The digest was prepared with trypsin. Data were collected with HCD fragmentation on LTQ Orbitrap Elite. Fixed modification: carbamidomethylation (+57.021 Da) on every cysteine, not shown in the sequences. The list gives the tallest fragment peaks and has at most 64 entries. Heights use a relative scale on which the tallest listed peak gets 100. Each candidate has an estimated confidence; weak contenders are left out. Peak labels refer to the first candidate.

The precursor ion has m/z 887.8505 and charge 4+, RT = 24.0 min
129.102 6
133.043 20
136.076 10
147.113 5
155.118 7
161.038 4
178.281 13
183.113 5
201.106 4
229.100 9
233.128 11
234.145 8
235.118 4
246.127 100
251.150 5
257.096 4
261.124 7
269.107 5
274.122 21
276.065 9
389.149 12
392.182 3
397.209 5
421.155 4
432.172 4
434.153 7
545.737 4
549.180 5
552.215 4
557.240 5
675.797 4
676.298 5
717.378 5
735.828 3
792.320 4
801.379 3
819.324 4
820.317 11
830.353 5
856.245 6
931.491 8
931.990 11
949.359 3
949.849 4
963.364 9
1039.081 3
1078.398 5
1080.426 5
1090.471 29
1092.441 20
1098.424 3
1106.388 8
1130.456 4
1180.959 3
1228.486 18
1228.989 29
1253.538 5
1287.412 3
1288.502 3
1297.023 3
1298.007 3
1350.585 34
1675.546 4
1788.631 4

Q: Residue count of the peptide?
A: 26 residues.

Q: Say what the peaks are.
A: y1 +K at 147.11 | y2 +S at 234.15 | y3 +Y at 397.21 | y4 +C at 557.24 | y6 +CL at 830.35 | y8 +PY at 1090.47 | y8++ at 545.74 | y9 +Y at 1253.54 | y10 +P at 1350.59 | y10++ at 675.80 | y16++ at 1098.42 | y18++ +PY at 1228.49 | y18+++ at 819.32 | y19++ +H at 1297.02 | y23+++ at 1039.08 | y24+++ +C at 1092.44 | b2 +CL at 274.12 | b3 +C at 434.15 | b4 +D at 549.18 | b18+++ at 820.32 | y1-H2O at 129.10 | y19-NH3++ at 1288.50 | a1 at 133.04 | a2 at 246.13 | int(PY-CO) at 233.13 | int(HP) at 235.12 | int(LH) at 251.15 | int(PY) at 261.12 | int(MH) at 269.11 | int(CD) at 276.07 | int(LCD) at 389.15 | int(DLY) at 392.18 | int(PYC) at 421.16 | int(YMH) at 432.17 | int(CDLY) at 552.22 | int(PYCCCD) at 856.25 | Imm-Y at 136.08 | y10++ iso1 at 676.30 | y18++ iso1 at 1228.99

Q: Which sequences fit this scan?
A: CLCDLYMHPYCCCDLHPYPYCLCYSK
Match confidence: 99%

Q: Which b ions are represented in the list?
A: b2, b3, b4 and b18.

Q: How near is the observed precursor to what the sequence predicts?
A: Error in ppm: -0.7 (calculated m/z 887.8511).

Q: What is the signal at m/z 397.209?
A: m/z 397.209 is assigned as y3, that is, the last 3 residues (YSK), charge 1+.